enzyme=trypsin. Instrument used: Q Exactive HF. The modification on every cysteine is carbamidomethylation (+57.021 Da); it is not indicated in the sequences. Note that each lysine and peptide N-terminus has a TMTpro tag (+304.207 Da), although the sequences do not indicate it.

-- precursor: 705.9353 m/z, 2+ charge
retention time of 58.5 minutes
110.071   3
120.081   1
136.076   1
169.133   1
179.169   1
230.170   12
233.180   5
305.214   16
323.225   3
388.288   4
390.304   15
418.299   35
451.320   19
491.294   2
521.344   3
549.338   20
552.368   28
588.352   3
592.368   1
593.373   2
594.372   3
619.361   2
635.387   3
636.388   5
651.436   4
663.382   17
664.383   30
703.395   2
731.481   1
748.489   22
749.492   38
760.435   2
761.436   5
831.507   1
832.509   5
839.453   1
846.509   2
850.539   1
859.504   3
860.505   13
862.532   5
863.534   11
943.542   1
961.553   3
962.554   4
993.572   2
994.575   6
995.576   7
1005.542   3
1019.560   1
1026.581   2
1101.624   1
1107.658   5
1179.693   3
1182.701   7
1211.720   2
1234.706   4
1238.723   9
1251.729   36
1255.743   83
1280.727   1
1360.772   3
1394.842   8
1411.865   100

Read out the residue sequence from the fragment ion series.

For the precursor at m/z 705.9353 in charge state 2+, the neutral mass is 1409.856 Da.

y-ion ladder, read starting at the C-terminus, from H2O plus a proton (19.018):
y1 451.320: +432.302 = K(+304.21)
y2 552.368: +101.048 = T
y3 651.436: +99.068 = V
y4 748.489: +97.053 = P
y5 862.532: +114.043 = N
y6 993.572: +131.040 = M
Step from the last y ion to MH+: 417.29 = L/I with the terminal +304.21

b ions, from the N-terminus, starting at a proton (1.007):
b1 418.299: +417.292 = L/I with the terminal +304.21
b2 549.338: +131.039 = M
b3 663.382: +114.044 = N
b4 760.435: +97.053 = P
b5 859.504: +99.069 = V
Whole peptide (MH+, less water) minus the last b ion: 533.35 = tentatively K(+304.21) + T, order unknown

The assignment is LMNPVTK, and calculation gives its mass as 1409.856 Da. Note that the steps do not separate L from I.

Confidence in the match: 99%
Peak identities:
mz,ion
451.320,y1
552.368,y2
651.436,y3
748.489,y4
862.532,y5
993.572,y6
418.299,b1
549.338,b2
663.382,b3
760.435,b4
859.504,b5
390.304,a1
521.344,a2
635.387,a3
831.507,a5
305.214,cleaved tag